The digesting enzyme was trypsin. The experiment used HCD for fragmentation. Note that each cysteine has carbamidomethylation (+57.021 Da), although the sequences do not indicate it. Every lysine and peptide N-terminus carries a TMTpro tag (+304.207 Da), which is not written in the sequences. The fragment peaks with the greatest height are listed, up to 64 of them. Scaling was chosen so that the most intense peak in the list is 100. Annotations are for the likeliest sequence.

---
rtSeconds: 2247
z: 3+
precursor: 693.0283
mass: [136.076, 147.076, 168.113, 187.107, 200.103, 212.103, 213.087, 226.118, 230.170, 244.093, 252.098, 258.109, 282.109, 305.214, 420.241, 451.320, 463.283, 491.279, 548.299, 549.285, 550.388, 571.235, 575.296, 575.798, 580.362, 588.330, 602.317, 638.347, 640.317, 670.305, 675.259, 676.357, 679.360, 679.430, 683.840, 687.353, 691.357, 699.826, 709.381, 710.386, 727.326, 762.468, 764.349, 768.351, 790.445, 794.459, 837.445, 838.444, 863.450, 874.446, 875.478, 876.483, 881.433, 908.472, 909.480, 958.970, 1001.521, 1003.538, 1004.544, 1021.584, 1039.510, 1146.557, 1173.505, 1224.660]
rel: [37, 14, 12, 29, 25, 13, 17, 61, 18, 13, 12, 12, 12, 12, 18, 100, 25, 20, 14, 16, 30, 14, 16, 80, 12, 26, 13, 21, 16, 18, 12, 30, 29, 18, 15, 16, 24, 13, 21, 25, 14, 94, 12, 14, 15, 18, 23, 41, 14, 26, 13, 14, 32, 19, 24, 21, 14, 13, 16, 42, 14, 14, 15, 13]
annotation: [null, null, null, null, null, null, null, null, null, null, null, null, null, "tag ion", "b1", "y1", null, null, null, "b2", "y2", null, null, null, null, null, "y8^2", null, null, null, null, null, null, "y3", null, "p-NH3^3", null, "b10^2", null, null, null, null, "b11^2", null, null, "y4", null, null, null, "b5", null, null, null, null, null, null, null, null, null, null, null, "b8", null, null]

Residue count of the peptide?
Residue count: 13.

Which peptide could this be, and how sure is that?
DEPIDTGNHDEVK [confident, 99%]